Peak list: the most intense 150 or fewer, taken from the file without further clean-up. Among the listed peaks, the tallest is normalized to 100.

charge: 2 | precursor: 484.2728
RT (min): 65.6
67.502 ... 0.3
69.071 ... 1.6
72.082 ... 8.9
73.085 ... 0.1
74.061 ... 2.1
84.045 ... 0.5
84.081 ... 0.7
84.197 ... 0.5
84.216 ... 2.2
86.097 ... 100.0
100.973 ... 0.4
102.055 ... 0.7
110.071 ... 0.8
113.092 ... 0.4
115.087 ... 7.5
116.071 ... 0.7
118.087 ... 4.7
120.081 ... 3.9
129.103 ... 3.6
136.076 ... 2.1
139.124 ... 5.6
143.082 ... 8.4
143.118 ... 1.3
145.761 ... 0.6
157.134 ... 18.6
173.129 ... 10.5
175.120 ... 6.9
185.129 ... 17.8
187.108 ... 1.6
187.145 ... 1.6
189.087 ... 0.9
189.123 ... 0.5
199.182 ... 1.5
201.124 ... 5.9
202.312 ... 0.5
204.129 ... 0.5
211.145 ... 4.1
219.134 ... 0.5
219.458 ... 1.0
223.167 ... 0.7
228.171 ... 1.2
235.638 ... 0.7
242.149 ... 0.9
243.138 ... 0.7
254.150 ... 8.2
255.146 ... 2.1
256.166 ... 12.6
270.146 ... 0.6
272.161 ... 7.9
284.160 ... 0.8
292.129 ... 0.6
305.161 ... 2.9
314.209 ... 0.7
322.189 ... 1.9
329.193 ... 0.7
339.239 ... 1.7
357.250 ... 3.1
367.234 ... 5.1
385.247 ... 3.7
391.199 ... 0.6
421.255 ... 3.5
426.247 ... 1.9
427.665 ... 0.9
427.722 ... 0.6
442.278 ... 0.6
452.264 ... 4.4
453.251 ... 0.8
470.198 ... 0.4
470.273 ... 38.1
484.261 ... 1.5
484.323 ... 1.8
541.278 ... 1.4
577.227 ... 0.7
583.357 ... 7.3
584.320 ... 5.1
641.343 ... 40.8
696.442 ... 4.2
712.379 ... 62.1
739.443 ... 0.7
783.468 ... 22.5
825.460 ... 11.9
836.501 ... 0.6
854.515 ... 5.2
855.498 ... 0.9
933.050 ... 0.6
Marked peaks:
* 86.097 = immonium L/I
* 712.379 = y6
* 641.343 = y5
* 256.166 = b3
* 825.460 = y7
* 72.082 = immonium V
* 143.082 = b2
* 115.087 = a2
* 175.120 = y1
* 584.320 = y4
* 120.081 = immonium F
* 421.255 = y3
* 305.161 = y2-NH3
* 136.076 = immonium Y
* 322.189 = y2
* 228.171 = a3
* 242.149 = int. IAG
* 391.199 = int. AGYV
* 292.129 = int. AGY
* 73.085 = immonium V+i
Candidate peptides: {"AAIAGYVFR": "99%"}
Explained intensity: 56%
Backbone bonds with an ion: 7 of 8
Protein match: CD63 antigen (CD63, P08962)
Location: 100-108
Protein's organism: Homo sapiens
Precursor neutral mass: 966.531 Da
Order not fixed by the main ion series: none
Likely co-fragmented peptide: IASLIPTPR [z=2] - b2 185.129, b3 272.161, b4 385.247, y4 470.273, y5 583.357, y6 696.442, y7 783.468, y8 854.515

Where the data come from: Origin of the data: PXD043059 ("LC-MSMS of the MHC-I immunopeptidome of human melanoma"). The sample was taken from Homo sapiens. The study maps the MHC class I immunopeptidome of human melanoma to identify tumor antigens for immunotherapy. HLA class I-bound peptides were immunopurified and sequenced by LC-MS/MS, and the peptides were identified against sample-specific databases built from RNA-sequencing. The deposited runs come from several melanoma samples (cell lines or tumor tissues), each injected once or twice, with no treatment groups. The sample: extract: MHC class I immunoprecipitated peptides. Undigested sample; no protease applied. Mass spectrometer used: orbitrap.